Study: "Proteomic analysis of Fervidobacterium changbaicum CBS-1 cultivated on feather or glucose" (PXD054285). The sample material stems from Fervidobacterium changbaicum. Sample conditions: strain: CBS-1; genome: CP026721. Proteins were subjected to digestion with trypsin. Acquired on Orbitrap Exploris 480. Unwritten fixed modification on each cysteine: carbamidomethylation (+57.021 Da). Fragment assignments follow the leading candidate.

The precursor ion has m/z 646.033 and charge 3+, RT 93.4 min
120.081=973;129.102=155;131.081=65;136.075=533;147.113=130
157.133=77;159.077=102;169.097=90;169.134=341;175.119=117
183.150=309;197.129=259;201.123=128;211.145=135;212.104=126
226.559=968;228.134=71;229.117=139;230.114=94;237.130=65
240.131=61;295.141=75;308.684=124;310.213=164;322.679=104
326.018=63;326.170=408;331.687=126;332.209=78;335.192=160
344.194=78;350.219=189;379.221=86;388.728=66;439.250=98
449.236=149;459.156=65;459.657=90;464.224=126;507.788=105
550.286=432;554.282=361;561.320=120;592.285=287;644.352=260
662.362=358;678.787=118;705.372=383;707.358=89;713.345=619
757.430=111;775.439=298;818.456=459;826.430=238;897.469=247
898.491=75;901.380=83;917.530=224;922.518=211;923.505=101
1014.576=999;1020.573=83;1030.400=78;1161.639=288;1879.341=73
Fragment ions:
  175.12 y1
  464.22 y4
  592.29 y5
  705.37 y6
  818.46 y7
  917.53 y8
  1014.58 y9
  507.79 y9^2+
  1161.64 y10
  237.13 b2
  350.22 b3
  561.32 b5
  662.36 b6
  331.69 b6^2+
  775.44 b7
  922.52 b8
  332.21 b3-18
  644.35 b6-18
  322.68 b6-18^2+
  757.43 b7-18
  379.22 b7-18^2+
  131.08 internal AS-28
  159.08 internal AS
  169.13 internal PV-28
  183.15 internal LP-28
  197.13 internal PV
  211.15 internal LP
  212.10 internal PN
  310.21 internal VLP
  344.19 internal FPV
  120.08 immonium F
Likeliest peptide: HVLPNTIFPVLIQASMR (firm, 99%)
Backbone bonds with an ion: 12 of 16; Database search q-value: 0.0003; Observed mass: 1935.077 Da